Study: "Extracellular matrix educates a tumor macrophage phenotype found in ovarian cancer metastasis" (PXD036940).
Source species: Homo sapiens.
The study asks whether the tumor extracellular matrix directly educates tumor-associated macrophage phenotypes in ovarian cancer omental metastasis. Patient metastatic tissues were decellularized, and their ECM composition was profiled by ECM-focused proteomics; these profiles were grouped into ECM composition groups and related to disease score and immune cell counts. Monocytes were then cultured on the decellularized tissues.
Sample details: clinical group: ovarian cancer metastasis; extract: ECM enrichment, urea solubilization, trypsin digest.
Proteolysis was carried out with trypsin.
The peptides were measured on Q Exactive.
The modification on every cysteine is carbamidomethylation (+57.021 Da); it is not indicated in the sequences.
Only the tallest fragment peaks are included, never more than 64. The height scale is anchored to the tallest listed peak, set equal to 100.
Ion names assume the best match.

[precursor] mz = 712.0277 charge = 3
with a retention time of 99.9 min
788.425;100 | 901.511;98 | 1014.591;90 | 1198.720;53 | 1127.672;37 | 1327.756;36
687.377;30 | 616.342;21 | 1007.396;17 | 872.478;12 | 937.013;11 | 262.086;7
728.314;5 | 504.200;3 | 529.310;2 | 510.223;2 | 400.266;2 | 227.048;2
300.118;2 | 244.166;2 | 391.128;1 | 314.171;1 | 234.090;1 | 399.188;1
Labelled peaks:
244.166: y2 +PK
400.266: y3 +R
529.310: y4 +E
616.342: y5 +S
687.377: y6 +A
788.425: y7 +T
901.511: y8 +L
1014.591: y9 +L
1127.672: y10 +L
1198.720: y11 +A
1327.756: y12 +E
872.478: y16 2+
262.086: b2 +TC
391.128: b3 +E
1007.396: b9
234.090: a2
314.171: LEA internal
Top hit: TCESDTLEALLLTASERPK [99%]
Modifications: only the fixed ones | Elemental formula: C89H152N24O34S | Calculated mass: 2133.0623 Da | Mass error: -0.5 ppm | Intensity explained: 95% | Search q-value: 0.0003 | Source protein: UDP-glucose:glycoprotein glucosyltransferase 1 (UGGT1, Q9NYU2) | Protein positions: 158-176 | Organism: Homo sapiens | Precursor neutral mass: 2133.061 Da | Order taken from the database: T1-C2, S4-L7, P18-K19